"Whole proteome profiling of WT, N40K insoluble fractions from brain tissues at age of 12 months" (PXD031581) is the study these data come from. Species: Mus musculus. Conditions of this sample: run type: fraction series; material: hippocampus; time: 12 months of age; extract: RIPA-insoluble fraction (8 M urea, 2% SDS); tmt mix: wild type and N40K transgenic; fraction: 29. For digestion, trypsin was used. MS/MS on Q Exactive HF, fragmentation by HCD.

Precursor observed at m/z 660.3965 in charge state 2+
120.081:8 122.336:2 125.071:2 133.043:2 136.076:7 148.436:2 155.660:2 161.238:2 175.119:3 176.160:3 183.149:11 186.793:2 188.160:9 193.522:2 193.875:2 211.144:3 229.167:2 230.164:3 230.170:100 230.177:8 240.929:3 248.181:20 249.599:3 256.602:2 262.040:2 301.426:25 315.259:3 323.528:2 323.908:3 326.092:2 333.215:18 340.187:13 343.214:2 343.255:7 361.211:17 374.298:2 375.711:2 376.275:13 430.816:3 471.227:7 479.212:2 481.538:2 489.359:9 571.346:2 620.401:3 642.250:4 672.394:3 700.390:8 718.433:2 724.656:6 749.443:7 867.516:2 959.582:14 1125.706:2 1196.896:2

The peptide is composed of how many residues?
Number of residues: 7.

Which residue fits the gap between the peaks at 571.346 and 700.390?
The gap amounts to 129.044; the matching residue is glutamate (E) at residue mass 129.043.

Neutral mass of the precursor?
First m/z − 1.00728, then × 2: 1318.778 Da.

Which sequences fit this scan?
[+229.1629]-MPLEMLK[+229.1629], 0.98

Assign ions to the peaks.
230.170 tag ion, 333.215 a1, 361.211 b1, 959.582 y6, 340.187 PLE internal, 376.275 y1, 489.359 y2, 700.390 b4, 749.443 y4, 471.227 PLEM internal, 672.394 a4, 620.401 y3, 571.346 b3

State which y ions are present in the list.
y1, y2, y3, y4 and y6.